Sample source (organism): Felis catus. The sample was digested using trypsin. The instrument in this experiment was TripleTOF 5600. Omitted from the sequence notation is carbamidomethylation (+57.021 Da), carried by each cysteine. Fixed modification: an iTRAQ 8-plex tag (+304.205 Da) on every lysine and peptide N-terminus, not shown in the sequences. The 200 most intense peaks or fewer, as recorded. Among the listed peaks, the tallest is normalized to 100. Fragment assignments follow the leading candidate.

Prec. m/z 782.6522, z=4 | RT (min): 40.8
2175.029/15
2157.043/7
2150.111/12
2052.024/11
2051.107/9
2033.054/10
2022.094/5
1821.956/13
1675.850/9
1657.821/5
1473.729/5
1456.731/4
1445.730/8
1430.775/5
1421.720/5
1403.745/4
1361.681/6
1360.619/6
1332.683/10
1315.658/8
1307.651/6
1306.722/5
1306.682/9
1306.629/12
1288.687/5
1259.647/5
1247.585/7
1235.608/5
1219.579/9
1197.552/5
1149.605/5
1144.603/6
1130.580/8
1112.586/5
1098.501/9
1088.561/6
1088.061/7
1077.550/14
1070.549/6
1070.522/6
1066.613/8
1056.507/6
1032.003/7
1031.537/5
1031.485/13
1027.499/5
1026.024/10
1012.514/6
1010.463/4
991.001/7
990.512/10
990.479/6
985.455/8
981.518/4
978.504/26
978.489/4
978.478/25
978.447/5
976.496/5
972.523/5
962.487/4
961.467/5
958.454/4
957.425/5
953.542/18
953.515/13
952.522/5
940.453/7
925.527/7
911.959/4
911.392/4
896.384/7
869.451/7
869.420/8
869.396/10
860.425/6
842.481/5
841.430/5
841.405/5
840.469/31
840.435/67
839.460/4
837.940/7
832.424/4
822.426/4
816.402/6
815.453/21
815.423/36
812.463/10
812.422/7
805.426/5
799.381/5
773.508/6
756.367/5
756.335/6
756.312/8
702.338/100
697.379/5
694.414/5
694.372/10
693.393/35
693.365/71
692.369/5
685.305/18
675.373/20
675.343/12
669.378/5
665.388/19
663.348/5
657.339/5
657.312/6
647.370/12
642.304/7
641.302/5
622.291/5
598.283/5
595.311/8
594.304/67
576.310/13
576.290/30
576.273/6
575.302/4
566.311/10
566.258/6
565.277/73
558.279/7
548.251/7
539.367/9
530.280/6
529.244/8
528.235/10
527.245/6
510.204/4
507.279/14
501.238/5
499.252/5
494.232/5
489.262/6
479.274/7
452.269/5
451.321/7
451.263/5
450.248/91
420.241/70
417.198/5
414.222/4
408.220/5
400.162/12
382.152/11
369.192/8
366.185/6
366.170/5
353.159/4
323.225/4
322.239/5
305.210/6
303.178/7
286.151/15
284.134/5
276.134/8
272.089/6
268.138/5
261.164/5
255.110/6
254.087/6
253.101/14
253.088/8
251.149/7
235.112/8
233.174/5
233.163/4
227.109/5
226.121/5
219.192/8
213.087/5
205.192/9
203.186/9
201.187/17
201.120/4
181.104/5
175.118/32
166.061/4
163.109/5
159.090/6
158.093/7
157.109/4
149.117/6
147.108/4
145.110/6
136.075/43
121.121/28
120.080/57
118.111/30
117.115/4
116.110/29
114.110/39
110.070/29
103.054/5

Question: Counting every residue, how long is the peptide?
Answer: It contains 25 residues.

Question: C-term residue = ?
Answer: That is arginine (R).

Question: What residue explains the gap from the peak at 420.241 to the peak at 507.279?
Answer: Delta = 87.038; match: serine (S) (residue mass 87.032).

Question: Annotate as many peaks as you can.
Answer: 702.338 -> y5; 450.248 -> y3; 565.277 -> y4; 693.365 -> b4; 420.241 -> b1; 594.304 -> b3; 840.435 -> b5; 136.075 -> immonium Y; 114.110 -> tag reporter; 815.423 -> y6; 175.118 -> y1; 118.111 -> tag reporter; 576.290 -> b3-H2O; 110.070 -> immonium H; 116.110 -> tag reporter; 121.121 -> tag reporter; 978.478 -> y7; 675.373 -> b4-H2O; 685.305 -> y5-NH3; 2175.029 -> y19; 286.151 -> y2-NH3; 1077.550 -> y8; 507.279 -> b2; 953.515 -> b6; 1031.485 -> y18^2; 1821.956 -> b14; 1306.629 -> y11; 400.162 -> internal-HDF; 2150.111 -> b18; 694.372 -> b4 isotope; 990.512 -> b16^2; 566.311 -> a3; 1026.024 -> b17^2; 2033.054 -> b17-H2O; 529.244 -> internal-YLHD; 595.311 -> b3 isotope; 276.134 -> internal-FQ; 369.192 -> internal-DRP; 1066.613 -> b7; 1130.580 -> y9-H2O; 925.527 -> a6; 158.093 -> y1-NH3; 548.251 -> y4-NH3; 251.149 -> internal-LH; 479.274 -> a2; 2157.043 -> y19-H2O; 837.940 -> y14^2; 303.178 -> y2; 812.422 -> y21^3; 489.262 -> b2-H2O; 530.280 -> y8-H2O^2; 1657.821 -> y14-NH3; 213.087 -> internal-PD; 805.426 -> b12^2; 408.220 -> y6^2; 961.467 -> y7-NH3; 1235.608 -> y10; 981.518 -> b16-H2O^2; 822.426 -> b5-H2O; 117.115 -> tag reporter; 157.109 -> y1-H2O

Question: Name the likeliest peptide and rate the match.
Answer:
1. DSSVFILGNTDRPDASAVYLHDFQR (0.99)

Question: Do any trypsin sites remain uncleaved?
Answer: No missed sites.

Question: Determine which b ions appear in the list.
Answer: b1, b2, b3, b4, b5, b6, b7, b12, b14, b16, b17 and b18.

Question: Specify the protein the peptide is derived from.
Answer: Phosphoinositide phospholipase C (PLCG2, A0ABI7WHM1), residues 301 to 325.

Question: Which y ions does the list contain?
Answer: y1, y2, y3, y4, y5, y6, y7, y8, y10, y11, y14, y18, y19 and y21.